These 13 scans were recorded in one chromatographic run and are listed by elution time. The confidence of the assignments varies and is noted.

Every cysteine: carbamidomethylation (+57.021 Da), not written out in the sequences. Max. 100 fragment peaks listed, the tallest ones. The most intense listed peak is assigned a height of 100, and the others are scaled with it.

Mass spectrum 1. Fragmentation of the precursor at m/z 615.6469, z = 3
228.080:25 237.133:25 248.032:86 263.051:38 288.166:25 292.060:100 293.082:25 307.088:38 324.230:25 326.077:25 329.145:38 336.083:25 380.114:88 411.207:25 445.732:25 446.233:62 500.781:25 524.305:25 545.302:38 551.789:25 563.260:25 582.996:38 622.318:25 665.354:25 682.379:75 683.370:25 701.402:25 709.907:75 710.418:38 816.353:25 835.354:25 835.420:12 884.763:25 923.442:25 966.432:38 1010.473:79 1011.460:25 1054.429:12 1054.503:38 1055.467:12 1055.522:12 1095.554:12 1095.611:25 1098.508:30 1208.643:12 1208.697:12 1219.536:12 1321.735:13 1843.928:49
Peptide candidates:
1. S(+79.97)ASTPLLNSLVHVSSPR | 0.40
2. SAST(+79.97)PLLNSLVHVSSPR | 0.30
3. SAS(+79.97)TPLLNSLVHVSSPR | 0.15
Ion assignments, taking the likeliest candidate:
y4 446.233
y5 545.302
y10 1095.611
y11 1208.697
y12 1321.735
y13++ 709.907
b3 326.077
y13-NH3++ 701.402
b4-H3PO4 329.145
p-H3PO4+++ 582.996

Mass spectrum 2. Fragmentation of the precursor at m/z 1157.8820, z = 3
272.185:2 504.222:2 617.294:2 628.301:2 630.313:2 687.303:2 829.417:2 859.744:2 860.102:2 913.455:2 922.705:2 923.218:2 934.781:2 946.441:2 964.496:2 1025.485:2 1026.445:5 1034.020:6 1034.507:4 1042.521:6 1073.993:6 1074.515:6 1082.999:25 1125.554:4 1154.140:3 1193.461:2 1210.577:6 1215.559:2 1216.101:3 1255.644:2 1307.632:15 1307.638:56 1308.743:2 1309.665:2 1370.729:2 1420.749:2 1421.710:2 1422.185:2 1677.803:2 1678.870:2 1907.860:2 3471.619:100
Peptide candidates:
1. S(+79.97)PEHALFTKPVYDQTEQLPPAPWETQEPR | 0.85
Formula: C154H228N39O51P
Ion assignments:
y5 630.313
y10 1210.577
y11 1307.638
y14 1677.803
b17++ 1026.445
b18++ 1082.999
b21++ 1215.559
b5-H3PO4 504.222
b6-H3PO4 617.294
b18-H3PO4++ 1034.020
b18-H2O++ 1073.993

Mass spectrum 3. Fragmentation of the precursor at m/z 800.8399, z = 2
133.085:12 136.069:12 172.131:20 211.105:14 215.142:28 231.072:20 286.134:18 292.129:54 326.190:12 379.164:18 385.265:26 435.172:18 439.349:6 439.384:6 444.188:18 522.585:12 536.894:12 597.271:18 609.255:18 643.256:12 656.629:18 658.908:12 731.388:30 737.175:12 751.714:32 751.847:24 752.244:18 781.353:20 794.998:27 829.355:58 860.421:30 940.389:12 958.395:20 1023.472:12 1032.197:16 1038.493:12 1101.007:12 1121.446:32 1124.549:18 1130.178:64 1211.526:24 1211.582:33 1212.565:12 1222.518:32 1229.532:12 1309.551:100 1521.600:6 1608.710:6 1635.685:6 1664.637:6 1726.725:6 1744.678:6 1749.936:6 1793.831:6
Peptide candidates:
1. YQSTYEGYGS(+79.97)PIR | 0.90
Formula: C68H98N17O26P
Ion assignments:
y7 829.355
y8 958.395
y9 1121.446
y10 1222.518
y11 1309.551
b2 292.129
b3 379.164
y7-H3PO4 731.388
y8-H3PO4 860.421
y8-H2O 940.389
y9-H3PO4 1023.472
y10-H3PO4 1124.549
y11-H3PO4 1211.582
p-H3PO4++ 751.847

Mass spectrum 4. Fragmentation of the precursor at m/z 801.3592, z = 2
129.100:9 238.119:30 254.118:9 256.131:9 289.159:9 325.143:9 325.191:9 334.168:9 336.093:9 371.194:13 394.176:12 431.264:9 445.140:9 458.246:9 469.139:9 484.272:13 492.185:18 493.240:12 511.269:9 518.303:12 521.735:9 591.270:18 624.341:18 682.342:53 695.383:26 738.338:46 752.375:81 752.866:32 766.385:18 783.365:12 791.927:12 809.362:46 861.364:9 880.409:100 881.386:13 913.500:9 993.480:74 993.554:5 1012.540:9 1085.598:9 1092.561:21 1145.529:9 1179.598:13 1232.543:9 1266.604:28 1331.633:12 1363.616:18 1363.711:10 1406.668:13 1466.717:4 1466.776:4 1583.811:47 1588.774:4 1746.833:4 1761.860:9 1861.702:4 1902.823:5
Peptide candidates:
1. S(+79.97)APSSVLAAFVDDDK | 0.99
Formula: C66H105N16O28P
Ion assignments:
y4 492.185
y5 591.270
y6 738.338
y7 809.362
y8 880.409
y9 993.480
y10 1092.561
y11 1179.598
y12 1266.604
y13++ 682.342
b3 336.093
b3-H3PO4 238.119
b7-H3PO4 624.341
b8-H3PO4 695.383
b11-H3PO4 1012.540
p-H3PO4++ 752.375
APS internal 256.131
PSSV internal 371.194

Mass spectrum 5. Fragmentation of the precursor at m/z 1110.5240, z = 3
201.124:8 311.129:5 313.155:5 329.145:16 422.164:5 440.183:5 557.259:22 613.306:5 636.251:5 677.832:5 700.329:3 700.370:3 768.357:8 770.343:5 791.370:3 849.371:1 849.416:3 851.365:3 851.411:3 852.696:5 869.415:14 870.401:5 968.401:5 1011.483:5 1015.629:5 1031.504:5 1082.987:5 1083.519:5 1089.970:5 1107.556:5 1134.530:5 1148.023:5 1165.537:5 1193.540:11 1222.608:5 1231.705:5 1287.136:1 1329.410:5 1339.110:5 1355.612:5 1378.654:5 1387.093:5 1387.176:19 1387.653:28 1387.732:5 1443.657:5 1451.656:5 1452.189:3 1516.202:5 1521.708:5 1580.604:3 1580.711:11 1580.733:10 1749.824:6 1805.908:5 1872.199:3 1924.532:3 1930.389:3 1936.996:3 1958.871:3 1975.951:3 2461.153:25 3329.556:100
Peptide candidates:
1. VEAEQPSQPAQSQQQLPEGYSPIHSSEYSK | 0.60
Ion assignments:
y6 700.329
y10 1134.530
y12++ 677.832
y14 1580.733
y22 2461.153
y25++ 1387.176
b5 557.259
b8 869.415
b11 1165.537
b16 1749.824
b18 1975.951
y25-NH3++ 1378.654
b8-H2O 851.411
b18-NH3 1958.871
a2 201.124
p 3329.556
QPS internal 313.155
AEQ internal 329.145

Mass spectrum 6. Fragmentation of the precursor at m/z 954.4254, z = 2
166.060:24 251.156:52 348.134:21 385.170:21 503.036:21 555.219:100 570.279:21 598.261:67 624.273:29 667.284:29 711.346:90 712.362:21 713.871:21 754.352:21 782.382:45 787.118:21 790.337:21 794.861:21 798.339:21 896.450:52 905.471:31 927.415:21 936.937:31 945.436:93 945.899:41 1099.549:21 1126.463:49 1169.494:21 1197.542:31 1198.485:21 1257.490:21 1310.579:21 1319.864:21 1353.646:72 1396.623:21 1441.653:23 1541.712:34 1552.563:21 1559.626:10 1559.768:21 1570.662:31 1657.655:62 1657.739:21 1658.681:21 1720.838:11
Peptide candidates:
1. LHSEMIAEEEAIGSS(+79.97)PK | 0.65
2. LHSEMIAEEEAIGS(+79.97)SPK | 0.25
Ion assignments, taking the likeliest candidate:
y5 555.219
y10 1126.463
y12 1310.579
y14 1570.662
b5 598.261
b6 711.346
b7 782.382
b10 1169.494
b12 1353.646
p-NH3++ 945.899

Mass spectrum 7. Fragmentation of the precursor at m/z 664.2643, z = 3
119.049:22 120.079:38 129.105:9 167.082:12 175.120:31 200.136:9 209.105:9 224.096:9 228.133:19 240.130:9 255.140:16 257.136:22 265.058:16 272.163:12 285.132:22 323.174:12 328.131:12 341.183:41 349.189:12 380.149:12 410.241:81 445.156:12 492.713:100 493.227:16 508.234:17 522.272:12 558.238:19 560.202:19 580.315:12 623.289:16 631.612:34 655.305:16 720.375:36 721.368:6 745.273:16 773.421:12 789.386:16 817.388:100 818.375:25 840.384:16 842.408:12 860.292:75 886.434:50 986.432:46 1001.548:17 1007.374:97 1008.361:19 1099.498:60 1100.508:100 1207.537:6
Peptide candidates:
1. HFCDQGDFPS(+79.97)PTSYPR | 0.99
Formula: C84H116N23O30PS
Ion assignments:
y1 175.120
y4 522.272
y6 720.375
y8++ 492.713
b2 285.132
b4 560.202
b6 745.273
b7 860.292
b8 1007.374
y2-NH3 255.140
y7-H3PO4 789.386
y8-H3PO4 886.434
a2 257.136
p-H3PO4+++ 631.612
PS(+79.97) internal 265.058
immonium F 120.079

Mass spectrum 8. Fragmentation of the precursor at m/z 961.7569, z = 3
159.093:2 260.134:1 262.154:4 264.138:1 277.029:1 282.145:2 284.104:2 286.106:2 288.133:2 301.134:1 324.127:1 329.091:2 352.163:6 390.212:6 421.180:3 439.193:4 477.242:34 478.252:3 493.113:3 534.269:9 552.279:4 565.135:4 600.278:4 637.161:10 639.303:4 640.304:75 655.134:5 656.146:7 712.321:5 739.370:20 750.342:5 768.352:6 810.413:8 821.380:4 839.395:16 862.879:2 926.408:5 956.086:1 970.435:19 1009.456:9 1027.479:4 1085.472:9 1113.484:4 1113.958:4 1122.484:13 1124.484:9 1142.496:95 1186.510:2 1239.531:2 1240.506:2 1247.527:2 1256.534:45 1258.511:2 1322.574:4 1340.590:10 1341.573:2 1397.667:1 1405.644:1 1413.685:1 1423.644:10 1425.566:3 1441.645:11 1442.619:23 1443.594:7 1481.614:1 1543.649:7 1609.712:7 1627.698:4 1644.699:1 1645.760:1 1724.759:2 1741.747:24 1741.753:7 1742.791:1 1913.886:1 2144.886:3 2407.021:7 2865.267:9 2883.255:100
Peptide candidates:
1. DVHSISEASTDPTTWNGDCAVYSQSR | 0.99
Formula: C119H179N35O47S
Ion assignments:
y2 262.154
y3 390.212
y4 477.242
y5 640.304
y6 739.370
y7 810.413
y8 970.435
y9 1085.472
y11 1256.534
y12 1442.619
y13 1543.649
y14 1644.699
b3 352.163
b4 439.193
b5 552.279
b6 639.303
b7 768.352
b8 839.395
b9 926.408
b10 1027.479
b11 1142.496
b12 1239.531
b13 1340.590
b14 1441.645
b15 1627.698
b16 1741.753
b20 2144.886
b21++ 1122.484
b22 2407.021
b23++ 1247.527
y12-NH3 1425.566
b4-H2O 421.180
b5-H2O 534.269
b7-H2O 750.342
b8-H2O 821.380
b10-H2O 1009.456
b11-H2O 1124.484
b13-H2O 1322.574
b14-H2O 1423.644
b14-H2O++ 712.321
b15-H2O 1609.712
b16-NH3 1724.759
b16-NH3++ 862.879
b21-H2O++ 1113.484
b21-NH3++ 1113.958
p-NH3+++ 956.086
p 2883.255
TW internal 288.133
PTTWN internal 600.278
immonium W 159.093

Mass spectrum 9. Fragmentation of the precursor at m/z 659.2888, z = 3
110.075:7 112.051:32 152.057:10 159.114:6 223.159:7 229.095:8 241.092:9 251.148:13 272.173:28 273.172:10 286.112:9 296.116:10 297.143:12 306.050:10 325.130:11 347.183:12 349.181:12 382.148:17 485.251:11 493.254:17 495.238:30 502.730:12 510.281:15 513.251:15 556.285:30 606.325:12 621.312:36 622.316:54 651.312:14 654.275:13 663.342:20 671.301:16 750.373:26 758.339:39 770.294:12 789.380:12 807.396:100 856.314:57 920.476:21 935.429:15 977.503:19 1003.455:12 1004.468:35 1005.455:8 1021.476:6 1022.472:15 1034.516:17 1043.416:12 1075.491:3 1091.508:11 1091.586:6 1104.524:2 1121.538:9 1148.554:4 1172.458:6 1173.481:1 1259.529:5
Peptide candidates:
1. HLNQQPSESVSDSQS(+79.97)PR | 0.90
2. HLNQQPSESVSDS(+79.97)QSPR | 0.10
Formula: C76H123N26O34P
Ion assignments, taking the likeliest candidate:
y2 272.173
y7 856.314
b2 251.148
b4 493.254
b5 621.312
b9 1021.476
y5-H3PO4 556.285
y6-H3PO4 671.301
y7-H3PO4 758.339
b3-H2O 347.183
b9-H2O 1003.455
b9-NH3++ 502.730
a2 223.159

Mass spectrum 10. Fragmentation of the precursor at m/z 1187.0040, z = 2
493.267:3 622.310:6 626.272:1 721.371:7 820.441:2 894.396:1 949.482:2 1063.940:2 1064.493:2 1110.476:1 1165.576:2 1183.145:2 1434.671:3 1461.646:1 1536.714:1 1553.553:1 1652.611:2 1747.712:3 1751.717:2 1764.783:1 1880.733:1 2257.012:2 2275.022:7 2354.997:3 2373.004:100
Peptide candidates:
1. VFTYDNTAS(+79.97)ETDEVVETSTGK | 0.70
2. VFTYDNT(+79.97)ASETDEVVETSTGK | 0.25
Ion assignments, taking the likeliest candidate:
y5 493.267
y6 622.310
y7 721.371
y8 820.441
y9 949.482
y10 1064.493
y11 1165.576
y16 1747.712
y19++ 1063.940
b5 626.272
b13 1553.553
b14 1652.611
b15 1751.717
b16 1880.733
y14-H3PO4 1434.671
y17-H3PO4 1764.783
b8-H2O 894.396
b10-H3PO4 1110.476
p 2373.004

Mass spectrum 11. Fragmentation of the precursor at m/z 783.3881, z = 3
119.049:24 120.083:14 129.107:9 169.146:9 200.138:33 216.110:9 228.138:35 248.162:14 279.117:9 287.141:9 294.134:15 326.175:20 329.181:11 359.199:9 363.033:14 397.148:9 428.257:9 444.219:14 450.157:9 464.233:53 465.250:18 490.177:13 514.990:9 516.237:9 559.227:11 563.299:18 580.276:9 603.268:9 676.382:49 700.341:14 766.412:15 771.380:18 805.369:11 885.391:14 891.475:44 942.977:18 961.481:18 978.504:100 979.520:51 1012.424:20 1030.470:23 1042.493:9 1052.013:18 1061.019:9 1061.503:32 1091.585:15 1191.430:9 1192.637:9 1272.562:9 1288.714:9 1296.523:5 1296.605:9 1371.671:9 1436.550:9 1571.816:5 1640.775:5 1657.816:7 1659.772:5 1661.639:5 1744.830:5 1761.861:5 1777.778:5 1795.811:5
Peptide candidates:
1. NLPVETSDADNTLSSQLVSETK | 0.90
Formula: C97H162N26O41
Ion assignments:
y2 248.162
y4 464.233
y5 563.299
y6 676.382
y8 891.475
y9 978.504
y10 1091.585
y11 1192.637
y20++ 1061.019
b2 228.138
y3-H2O 359.199
y9-NH3 961.481
y20-H2O++ 1052.013
a2 200.138
NTL internal 329.181

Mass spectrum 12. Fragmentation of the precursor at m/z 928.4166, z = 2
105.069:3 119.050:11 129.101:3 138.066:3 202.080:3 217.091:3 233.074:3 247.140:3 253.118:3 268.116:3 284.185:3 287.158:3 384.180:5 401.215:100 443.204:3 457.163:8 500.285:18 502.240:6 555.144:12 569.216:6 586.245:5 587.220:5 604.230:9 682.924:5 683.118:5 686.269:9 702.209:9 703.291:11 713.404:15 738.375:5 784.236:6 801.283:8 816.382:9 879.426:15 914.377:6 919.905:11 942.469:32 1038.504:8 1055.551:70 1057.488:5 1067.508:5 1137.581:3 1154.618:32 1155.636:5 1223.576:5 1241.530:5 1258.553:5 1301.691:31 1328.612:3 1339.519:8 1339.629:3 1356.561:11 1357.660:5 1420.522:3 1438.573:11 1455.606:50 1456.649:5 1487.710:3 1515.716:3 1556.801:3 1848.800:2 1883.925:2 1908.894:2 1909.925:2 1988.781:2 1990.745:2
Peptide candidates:
1. SNS(+79.97)GEFVLNDNVVPER | 0.60
2. S(+79.97)NSGEFVLNDNVVPER | 0.35
Ion assignments, taking the likeliest candidate:
y3 401.215
y4 500.285
y6 713.404
y8 942.469
y9 1055.551
y10 1154.618
y11 1301.691
b2 202.080
b5 555.144
b6 702.209
b7 801.283
b8 914.377
b12 1356.561
b13 1455.606
y9-NH3 1038.504
y10-NH3 1137.581
y14-H3PO4 1556.801
b5-H3PO4 457.163
b6-H3PO4 604.230
b7-H3PO4 703.291
b8-H3PO4 816.382
b12-H3PO4 1258.553
b12-NH3 1339.519
b13-H3PO4 1357.660
b13-NH3 1438.573
p-H3PO4++ 879.426
p-NH3++ 919.905

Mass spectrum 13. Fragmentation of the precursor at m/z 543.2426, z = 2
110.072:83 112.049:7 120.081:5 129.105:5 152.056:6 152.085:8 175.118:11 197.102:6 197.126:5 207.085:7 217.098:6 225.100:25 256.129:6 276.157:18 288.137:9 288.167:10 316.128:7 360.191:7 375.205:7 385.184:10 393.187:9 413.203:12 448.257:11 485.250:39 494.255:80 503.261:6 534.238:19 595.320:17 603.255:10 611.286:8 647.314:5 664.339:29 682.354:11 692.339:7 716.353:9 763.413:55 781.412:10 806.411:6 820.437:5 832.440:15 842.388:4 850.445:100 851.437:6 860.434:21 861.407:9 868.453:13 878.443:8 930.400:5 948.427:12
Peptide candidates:
1. HSVS(+79.97)FATTR | 0.98
Formula: C43H69N14O17P
Ion assignments:
y1 175.118
y4 448.257
y5 595.320
y7 861.407
y8 948.427
b2 225.100
y3-NH3 360.191
y6-H3PO4 664.339
y7-H3PO4 763.413
y8-H3PO4 850.445
y8-H2O 930.400
b2-H2O 207.085
b4-H3PO4 393.187
b6-H3PO4 611.286
a2 197.102
p-H3PO4++ 494.255
p-H2O++ 534.238
immonium H 110.072
immonium F 120.081

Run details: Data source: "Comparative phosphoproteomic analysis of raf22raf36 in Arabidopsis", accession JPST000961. The sample derives from Arabidopsis thaliana. Proteins were proteolysed with trypsin. MS used: TripleTOF 5600.